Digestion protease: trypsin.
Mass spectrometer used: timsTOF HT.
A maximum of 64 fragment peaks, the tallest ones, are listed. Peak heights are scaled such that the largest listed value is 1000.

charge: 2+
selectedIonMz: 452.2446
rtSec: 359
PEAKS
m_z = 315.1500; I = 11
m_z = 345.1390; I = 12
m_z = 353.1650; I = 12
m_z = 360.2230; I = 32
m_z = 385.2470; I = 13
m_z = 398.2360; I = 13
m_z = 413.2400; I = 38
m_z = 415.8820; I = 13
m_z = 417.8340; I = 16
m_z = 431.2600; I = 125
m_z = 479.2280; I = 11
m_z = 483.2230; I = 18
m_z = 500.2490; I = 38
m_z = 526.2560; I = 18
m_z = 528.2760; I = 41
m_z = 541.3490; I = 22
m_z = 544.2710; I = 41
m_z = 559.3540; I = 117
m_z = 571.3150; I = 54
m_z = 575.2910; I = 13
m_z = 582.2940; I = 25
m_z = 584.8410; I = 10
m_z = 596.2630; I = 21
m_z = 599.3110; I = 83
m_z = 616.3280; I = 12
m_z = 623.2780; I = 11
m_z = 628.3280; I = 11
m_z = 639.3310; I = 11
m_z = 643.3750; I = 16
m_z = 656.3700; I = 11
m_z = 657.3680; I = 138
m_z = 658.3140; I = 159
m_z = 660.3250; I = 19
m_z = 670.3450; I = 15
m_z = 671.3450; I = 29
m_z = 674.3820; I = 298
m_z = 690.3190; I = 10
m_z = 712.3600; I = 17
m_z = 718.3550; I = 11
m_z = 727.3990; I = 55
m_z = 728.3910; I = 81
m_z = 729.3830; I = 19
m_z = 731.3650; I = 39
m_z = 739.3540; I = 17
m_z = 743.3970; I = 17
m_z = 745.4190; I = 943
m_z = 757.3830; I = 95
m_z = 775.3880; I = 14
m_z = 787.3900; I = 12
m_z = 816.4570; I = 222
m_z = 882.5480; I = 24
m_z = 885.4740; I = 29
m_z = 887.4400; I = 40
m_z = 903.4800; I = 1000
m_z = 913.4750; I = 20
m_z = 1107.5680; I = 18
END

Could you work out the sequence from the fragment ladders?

Converting the precursor at m/z 452.2446 (2+) to neutral mass gives 902.475 Da.

y ladder from the C-terminus, baseline water + proton = 19.018:
y(n) 360.2230: +341.2052 = unidentified residues
y(n) 431.2600: +71.0370 = A
y(n) 559.3540: +128.0940 = K
y(n) 674.3820: +115.0280 = D
y(n) 745.4190: +71.0370 = A
y(n) 816.4570: +71.0380 = A
What is left from the last y ion to MH+: 87.02 = S

b series, N-terminal residue first, counted from a proton (1.007):
b(n) 345.1390: +344.1317 = unidentified residues
b(n) 544.2710: +199.1320 = a gap, perhaps A + K
b(n) 658.3140: +114.0430 = N
b(n) 757.3830: +99.0690 = V
What is left from the last b ion to MH+ less water: 128.09 = K

Calculated mass 902.482 Da; matched peptide SAADKANVK.

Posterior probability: 0.99
Labelled peaks: y7+ (745.4190), y6+ (674.3820), y8+ (816.4570), b7+ (658.3140), y4+ (431.2600), y5+ (559.3540), b8+ (757.3830), y7-NH3+ (728.3910), b6+ (544.2710), y3+ (360.2230), a8+ (729.3830), b6-H2O+ (526.2560), b4+ (345.1390), y6-H2O+ (656.3700)